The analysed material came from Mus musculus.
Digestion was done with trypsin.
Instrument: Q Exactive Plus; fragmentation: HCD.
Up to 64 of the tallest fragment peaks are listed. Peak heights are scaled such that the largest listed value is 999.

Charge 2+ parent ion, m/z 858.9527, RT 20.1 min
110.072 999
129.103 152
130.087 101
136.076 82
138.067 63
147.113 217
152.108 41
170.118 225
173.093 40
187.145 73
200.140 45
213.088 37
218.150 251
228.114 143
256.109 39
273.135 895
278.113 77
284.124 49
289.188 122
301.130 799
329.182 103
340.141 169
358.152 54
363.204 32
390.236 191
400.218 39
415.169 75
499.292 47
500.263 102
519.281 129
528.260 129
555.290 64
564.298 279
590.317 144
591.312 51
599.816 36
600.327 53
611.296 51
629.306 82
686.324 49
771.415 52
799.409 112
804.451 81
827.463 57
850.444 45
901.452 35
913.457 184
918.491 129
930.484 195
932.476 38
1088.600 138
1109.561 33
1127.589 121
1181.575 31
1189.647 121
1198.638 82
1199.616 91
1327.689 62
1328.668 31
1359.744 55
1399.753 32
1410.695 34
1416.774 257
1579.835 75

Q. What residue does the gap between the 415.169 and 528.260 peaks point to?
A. With a residue mass of 113.084, leucine or isoleucine (L/I) matches the gap of 113.091.

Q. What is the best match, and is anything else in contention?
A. HYGGLTGLNK[hydroxyisobutyryl]AETAAK
Confidence: strong, 90%

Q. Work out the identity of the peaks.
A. 110.072 (imm. H), 129.103 (y1-H2O), 130.087 (y1-NH3), 136.076 (imm. Y), 147.113 (y1), 173.093 (TA internal), 200.140 (y2-H2O), 218.150 (y2), 273.135 (a2), 278.113 (YGG internal), 289.188 (y3), 301.130 (b2), 329.182 (NK[hydroxyisobutyryl] internal), 340.141 (b3-H2O), 358.152 (b3), 390.236 (y4), 400.218 (NK[hydroxyisobutyryl]A internal), 415.169 (b4), 499.292 (GLNK[hydroxyisobutyryl] internal), 500.263 (a5), 519.281 (y5), 528.260 (b5), 555.290 (b10-H2O^2+), 564.298 (b10^2+), 590.317 (y6), 599.816 (b11^2+), 611.296 (b6-H2O), 629.306 (b6), 686.324 (b7), 771.415 (a8), 799.409 (b8), 804.451 (y7), 850.444 (parent-NH3^2+), 913.457 (b9), 918.491 (y8), 1088.600 (y10), 1127.589 (b10), 1189.647 (y11), 1359.744 (y13), 1399.753 (y14-NH3), 1410.695 (b13-H2O), 1416.774 (y14), 1579.835 (y15)